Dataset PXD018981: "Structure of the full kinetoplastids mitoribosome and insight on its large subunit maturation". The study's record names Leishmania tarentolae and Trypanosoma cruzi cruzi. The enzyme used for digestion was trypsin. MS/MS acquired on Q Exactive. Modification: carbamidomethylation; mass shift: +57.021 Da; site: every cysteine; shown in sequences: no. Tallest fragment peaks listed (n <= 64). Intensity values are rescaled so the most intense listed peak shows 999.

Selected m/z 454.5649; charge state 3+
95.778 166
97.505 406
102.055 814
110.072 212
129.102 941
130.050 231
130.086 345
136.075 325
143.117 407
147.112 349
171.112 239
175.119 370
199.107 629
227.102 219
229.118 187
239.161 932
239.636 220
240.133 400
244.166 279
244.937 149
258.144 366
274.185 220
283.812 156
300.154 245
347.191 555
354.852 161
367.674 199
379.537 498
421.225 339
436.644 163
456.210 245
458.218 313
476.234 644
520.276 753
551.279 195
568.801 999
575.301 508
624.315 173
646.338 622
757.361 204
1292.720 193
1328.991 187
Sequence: EKESLEAVEAEK, very strong, 99%
Elemental formula: C57H96N14O24
Error: +0.5 ppm
Matched intensity: 40%
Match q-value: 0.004
Precursor neutral mass: 1360.673 Da
Order not shown by the fragments: E1-K2, E3-E6, A10-E11
Peak annotations: 102.055 a1 | 129.102 y1-H2O | 130.086 y1-NH3 | 147.112 y1 | 240.133 b2-H2O | 258.144 b2 | 300.154 internal EAV | 347.191 y3 | 456.210 b4-H2O | 458.218 y4-H2O | 476.234 y4 | 575.301 y5 | 646.338 y6